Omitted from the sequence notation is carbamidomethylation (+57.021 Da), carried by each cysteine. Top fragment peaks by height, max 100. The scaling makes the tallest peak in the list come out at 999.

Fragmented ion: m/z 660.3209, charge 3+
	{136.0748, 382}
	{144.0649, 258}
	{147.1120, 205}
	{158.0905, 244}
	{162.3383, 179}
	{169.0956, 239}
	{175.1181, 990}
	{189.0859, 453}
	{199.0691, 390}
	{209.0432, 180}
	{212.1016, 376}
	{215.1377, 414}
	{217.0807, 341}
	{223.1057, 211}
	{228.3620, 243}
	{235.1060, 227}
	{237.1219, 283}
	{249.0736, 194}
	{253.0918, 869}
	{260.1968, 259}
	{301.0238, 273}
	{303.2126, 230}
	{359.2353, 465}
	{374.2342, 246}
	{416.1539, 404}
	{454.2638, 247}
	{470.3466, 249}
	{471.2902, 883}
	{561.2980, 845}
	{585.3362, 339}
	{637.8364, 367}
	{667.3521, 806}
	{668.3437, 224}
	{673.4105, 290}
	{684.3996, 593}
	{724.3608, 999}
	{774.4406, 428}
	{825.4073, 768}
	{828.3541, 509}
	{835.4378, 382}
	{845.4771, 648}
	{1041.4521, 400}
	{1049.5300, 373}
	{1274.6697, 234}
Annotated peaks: 175.1181 (y1 +R) | 359.2353 (y3 +LA) | 561.2980 (y5 +SD) | 724.3608 (y6 +Y) | 825.4073 (y7 +T) | 828.3541 (b7) | 1041.4521 (b9 +VN) | 158.0905 (y1-NH3) | 136.0748 (imm(Y))
Putative peptide: M(+15.99)IDHLSDVNLTYSDLAR
Confidence: 0.90
Other possibilities: none
Formula: C84H135N23O30S | Mass error: -2.9 ppm | Matched intensity: 31% | Bond coverage: 7 of 16 | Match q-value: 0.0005 | Precursor neutral mass: 1977.941 Da | Order taken from the database: M1-D7, V8-N9, S13-D14, L15-A16

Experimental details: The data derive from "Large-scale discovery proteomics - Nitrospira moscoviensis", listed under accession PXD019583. Sample source (organism): Nitrospira moscoviensis. Experimental condition: run type: fraction series; strain: M-1; genome: NZ_CP011801.1; material: cells; medium: NOB mineral salts medium with nitrite; setting: membrane bioreactor, steady state; extract: soluble protein fraction, high pH reversed-phase fractionated; fraction: high pH fraction 5. Protein digestion was performed with trypsin. Spectra from Q Exactive.